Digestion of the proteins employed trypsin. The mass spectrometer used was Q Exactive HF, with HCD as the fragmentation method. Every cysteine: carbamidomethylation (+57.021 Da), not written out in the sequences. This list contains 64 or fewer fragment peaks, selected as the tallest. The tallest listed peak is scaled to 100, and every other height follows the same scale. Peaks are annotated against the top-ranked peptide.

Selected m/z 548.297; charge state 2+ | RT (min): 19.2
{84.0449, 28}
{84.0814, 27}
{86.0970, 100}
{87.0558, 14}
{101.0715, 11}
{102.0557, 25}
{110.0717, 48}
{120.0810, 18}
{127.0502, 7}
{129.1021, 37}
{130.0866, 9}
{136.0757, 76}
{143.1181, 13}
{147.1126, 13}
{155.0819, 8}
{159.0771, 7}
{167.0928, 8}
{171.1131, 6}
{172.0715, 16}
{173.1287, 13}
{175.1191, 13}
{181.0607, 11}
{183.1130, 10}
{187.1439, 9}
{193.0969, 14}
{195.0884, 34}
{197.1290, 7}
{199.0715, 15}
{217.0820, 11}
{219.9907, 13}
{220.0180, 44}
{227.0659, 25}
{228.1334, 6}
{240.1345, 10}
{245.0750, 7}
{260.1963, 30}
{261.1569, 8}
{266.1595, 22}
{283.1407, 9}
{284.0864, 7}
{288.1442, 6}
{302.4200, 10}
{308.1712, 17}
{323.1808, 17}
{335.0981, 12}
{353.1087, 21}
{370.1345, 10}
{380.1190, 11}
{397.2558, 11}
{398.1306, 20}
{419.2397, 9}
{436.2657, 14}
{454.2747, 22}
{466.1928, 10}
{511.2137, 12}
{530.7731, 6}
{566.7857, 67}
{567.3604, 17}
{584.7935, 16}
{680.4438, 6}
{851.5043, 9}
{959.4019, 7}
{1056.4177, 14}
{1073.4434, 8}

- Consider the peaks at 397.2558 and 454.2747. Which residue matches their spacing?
  A gap of 57.0189 fits glycine (G), residue mass 57.0215.

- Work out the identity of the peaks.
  [(260.1963, "y2 +KL"), (397.2558, "y3 +H"), (454.2747, "y4 +G"), (567.3604, "y5 +L"), (680.4438, "y6 +I"), (851.5043, "y8 +GN"), (245.0750, "b2 +ED"), (436.2657, "y4-H2O"), (227.0659, "b2-H2O"), (284.0864, "b3-H2O"), (398.1306, "b4-H2O"), (511.2137, "b5-H2O"), (102.0557, "a1"), (217.0820, "a2"), (308.1712, "int LGH"), (323.1808, "int GHK"), (84.0449, "imm E-H2O"), (84.0814, "imm K-NH3"), (86.0970, "imm L/I"), (87.0558, "imm N"), (110.0717, "imm H")]

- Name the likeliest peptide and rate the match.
  - EDGNILGHKL, highly likely, 90%

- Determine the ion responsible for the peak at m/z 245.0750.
  Ion: b2. m/z: 245.0750. Corresponds to the first 2 residues (ED), charge 1+.

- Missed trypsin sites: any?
  Uncut after K9; total 1.

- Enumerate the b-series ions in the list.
  b2.

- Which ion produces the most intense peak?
  The peak at m/z 86.0970 belongs to imm L/I, i.e. the immonium ion of leucine or isoleucine.